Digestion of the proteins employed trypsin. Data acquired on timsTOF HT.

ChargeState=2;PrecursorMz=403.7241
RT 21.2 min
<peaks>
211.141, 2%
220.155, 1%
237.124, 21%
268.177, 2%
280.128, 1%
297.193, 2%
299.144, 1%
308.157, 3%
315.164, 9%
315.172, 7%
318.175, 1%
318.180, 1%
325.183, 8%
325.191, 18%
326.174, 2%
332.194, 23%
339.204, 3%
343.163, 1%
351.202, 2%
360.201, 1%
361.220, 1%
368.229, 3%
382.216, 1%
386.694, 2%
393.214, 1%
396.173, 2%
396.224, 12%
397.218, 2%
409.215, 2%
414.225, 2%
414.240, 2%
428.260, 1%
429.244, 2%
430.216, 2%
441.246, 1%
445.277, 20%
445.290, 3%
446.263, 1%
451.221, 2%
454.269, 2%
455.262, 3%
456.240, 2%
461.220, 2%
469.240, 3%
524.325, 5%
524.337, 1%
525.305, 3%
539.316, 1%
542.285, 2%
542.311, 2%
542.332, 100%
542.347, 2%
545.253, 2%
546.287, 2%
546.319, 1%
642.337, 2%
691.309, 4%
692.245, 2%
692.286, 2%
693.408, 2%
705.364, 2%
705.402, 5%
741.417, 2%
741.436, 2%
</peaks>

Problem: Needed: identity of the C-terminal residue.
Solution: K, that is, lysine.

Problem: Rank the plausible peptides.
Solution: TYPINAK
Chance of being right: 0.95
Next best: nothing close

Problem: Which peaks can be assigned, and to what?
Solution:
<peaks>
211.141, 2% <?>
220.155, 1% <?>
237.124, 21% <a(2)>
268.177, 2% <?>
280.128, 1% <?>
297.193, 2% <?>
299.144, 1% <?>
308.157, 3% <?>
315.164, 9% <y(3)-NH3>
315.172, 7% <?>
318.175, 1% <?>
318.180, 1% <?>
325.183, 8% <?>
325.191, 18% <?>
326.174, 2% <?>
332.194, 23% <y(3)>
339.204, 3% <?>
343.163, 1% <?>
351.202, 2% <?>
360.201, 1% <?>
361.220, 1% <?>
368.229, 3% <?>
382.216, 1% <?>
386.694, 2% <?>
393.214, 1% <?>
396.173, 2% <?>
396.224, 12% <internal-PINA>
397.218, 2% <?>
409.215, 2% <?>
414.225, 2% <?>
414.240, 2% <?>
428.260, 1% <?>
429.244, 2% <?>
430.216, 2% <?>
441.246, 1% <?>
445.277, 20% <y(4)>
445.290, 3% <?>
446.263, 1% <?>
451.221, 2% <?>
454.269, 2% <?>
455.262, 3% <?>
456.240, 2% <?>
461.220, 2% <?>
469.240, 3% <?>
524.325, 5% <?>
524.337, 1% <?>
525.305, 3% <y(5)-NH3>
539.316, 1% <?>
542.285, 2% <?>
542.311, 2% <?>
542.332, 100% <y(5)>
542.347, 2% <?>
545.253, 2% <?>
546.287, 2% <?>
546.319, 1% <?>
642.337, 2% <b(6)-H2O>
691.309, 4% <?>
692.245, 2% <?>
692.286, 2% <?>
693.408, 2% <?>
705.364, 2% <?>
705.402, 5% <y(6)>
741.417, 2% <?>
741.436, 2% <?>
</peaks>

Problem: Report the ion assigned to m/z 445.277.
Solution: The peak at m/z 445.277 belongs to y(4), i.e. the last 4 residues (INAK), charge 1+.